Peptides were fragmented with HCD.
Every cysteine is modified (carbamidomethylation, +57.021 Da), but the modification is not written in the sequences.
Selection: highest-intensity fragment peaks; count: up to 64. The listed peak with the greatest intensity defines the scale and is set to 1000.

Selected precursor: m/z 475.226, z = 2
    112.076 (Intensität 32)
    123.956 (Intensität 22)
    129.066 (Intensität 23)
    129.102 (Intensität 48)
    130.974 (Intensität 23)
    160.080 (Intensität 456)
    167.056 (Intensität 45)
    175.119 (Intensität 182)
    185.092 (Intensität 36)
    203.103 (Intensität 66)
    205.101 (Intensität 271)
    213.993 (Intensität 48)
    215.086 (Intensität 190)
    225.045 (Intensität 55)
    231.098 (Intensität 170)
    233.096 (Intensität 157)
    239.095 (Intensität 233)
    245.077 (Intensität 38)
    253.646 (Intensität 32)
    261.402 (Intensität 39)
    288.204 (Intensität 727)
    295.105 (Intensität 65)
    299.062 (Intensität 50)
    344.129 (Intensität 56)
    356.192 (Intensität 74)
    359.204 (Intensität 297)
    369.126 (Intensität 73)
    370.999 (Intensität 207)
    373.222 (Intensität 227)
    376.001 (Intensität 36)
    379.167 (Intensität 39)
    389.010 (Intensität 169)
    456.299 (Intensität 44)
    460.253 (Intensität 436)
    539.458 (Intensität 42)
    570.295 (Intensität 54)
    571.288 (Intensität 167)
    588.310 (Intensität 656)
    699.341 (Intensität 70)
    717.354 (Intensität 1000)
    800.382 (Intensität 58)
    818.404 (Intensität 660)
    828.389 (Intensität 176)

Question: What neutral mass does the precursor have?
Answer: By the relation M = (m/z − 1.00728) × 2, M is 948.437 Da.

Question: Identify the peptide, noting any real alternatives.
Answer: MTEQSPTR
Match confidence: 99%

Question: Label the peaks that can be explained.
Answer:
175.119 y1 +R
373.222 y3 +PT
460.253 y4 +S
588.310 y5 +Q
717.354 y6 +E
818.404 y7 +T
233.096 b2 +MT
356.192 y3-NH3
570.295 y5-H2O
571.288 y5-NH3
699.341 y6-H2O
215.086 b2-H2O
344.129 b3-H2O
205.101 a2
185.092 SP internal
203.103 TE-CO internal
231.098 TE internal

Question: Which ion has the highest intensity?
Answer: At m/z 717.354: y6, corresponding to the last 6 residues (EQSPTR), charge 1+.

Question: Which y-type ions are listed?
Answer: y1, y3, y4, y5, y6 and y7.